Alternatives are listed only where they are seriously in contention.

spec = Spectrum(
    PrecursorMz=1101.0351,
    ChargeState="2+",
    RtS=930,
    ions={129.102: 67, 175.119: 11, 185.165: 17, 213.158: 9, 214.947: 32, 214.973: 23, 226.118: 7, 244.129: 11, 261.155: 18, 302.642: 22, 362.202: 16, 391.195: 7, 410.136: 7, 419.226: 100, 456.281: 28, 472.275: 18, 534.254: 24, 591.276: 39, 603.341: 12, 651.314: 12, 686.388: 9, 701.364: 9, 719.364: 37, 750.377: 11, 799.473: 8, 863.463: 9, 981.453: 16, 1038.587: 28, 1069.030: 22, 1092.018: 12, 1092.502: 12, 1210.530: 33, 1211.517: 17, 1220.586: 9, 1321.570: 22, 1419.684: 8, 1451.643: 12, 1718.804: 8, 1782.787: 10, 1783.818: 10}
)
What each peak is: y1-H2O = 129.102, a2 = 185.165, b2 = 213.158, y3-NH3 = 244.129, y3 = 261.155, y4 = 362.202, internal KDF = 391.195, internal DFM(ox) = 410.136, y5 = 419.226, b4 = 456.281, y6 = 534.254, y7 = 591.276, b5 = 603.341, b6-CH4SO = 686.388, y8-H2O = 701.364, y8 = 719.364, b6 = 750.377, b7 = 863.463, y10 = 981.453, precursor-CH4SO^2 = 1069.030, precursor-H2O^2 = 1092.018, precursor-NH3^2 = 1092.502, y13 = 1210.530, b11 = 1220.586, y14-NH3 = 1321.570, y15 = 1451.643
Assignment: VIKDFM(ox)IQGGDFDKGN(deam)GTGGK [0.98]
Mods: oxidation on M6 and deamidation on N16 | Calculated monoisotopic mass: 2200.0470 Da | Precursor mass error: +3.9 ppm | Share of listed intensity explained: 73% | Cleavages seen: 13 of 20 | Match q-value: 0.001

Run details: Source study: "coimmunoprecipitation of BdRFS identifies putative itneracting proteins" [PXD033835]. In terms of species, the sample is from Brachypodium distachyon. The sample: material: leaf; health: healthy; extract: co-immunoprecipitation eluate, in-gel trypsin digest. The digest was prepared with trypsin. Instrument: Q Exactive HF, HCD.